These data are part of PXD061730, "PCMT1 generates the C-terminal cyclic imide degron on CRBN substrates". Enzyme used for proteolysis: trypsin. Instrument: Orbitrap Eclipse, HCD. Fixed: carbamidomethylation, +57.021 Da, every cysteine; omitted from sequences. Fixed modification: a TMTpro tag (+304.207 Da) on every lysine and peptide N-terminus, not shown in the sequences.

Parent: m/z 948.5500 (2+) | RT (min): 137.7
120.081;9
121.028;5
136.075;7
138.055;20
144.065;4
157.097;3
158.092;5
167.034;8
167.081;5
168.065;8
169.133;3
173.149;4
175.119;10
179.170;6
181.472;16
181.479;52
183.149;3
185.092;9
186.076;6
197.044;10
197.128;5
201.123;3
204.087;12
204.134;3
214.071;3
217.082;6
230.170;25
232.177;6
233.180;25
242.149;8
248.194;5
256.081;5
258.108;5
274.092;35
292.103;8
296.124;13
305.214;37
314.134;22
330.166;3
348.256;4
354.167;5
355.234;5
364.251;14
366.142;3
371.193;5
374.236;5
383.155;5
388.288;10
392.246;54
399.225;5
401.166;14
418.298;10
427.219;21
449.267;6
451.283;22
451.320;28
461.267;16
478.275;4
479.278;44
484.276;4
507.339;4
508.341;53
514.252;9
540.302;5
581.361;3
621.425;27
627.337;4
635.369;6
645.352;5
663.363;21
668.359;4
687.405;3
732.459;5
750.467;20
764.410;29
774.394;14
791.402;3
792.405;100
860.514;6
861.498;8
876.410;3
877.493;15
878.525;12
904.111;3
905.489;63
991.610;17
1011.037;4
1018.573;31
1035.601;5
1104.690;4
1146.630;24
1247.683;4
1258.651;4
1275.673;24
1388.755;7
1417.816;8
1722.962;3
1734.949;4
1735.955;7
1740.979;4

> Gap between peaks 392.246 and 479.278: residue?
Gap: 87.032 | Match: serine (S) | Residue mass: 87.032

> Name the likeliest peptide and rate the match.
1) SSPSEILQELGK	99%

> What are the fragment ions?
b5+ (792.405) | b6+ (905.489) | b1+ (392.246) | y2+ (508.341) | b2+ (479.278) | tag ion (305.214) | b7+ (1018.573) | a5+ (764.410) | y1+ (451.320) | y3+ (621.425) | b9+ (1275.673) | b8+ (1146.630) | a2+ (451.283) | PSE internal (314.134) | b4+ (663.363) | PSEI internal (427.219) | y4+ (750.467) | y6+ (991.610) | b2-H2O+ (461.267) | a6+ (877.493) | b5-H2O+ (774.394) | a1+ (364.251) | SPSE internal (401.166) | PSE-H2O internal (296.124) | y5+ (878.525) | SP internal (185.092) | y10+ (1417.816) | LQ internal (242.149) | y5-NH3+ (861.498) | b10+ (1388.755) | SE internal (217.082) | a4+ (635.369) | y5-H2O+ (860.514) | LQE internal (371.193) | QE internal (258.108) | y4-H2O+ (732.459) | b4-H2O+ (645.352) | SP-H2O internal (167.081) | PSEIL internal (540.302) | ILQ internal (355.234) | y7+ (1104.690) | a9+ (1247.683) | b9-NH3+ (1258.651) | EILQ internal (484.276) | PSEILQ internal (668.359) | SEI internal (330.166) | SP-CO internal (157.097)

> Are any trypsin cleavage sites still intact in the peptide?
None were missed.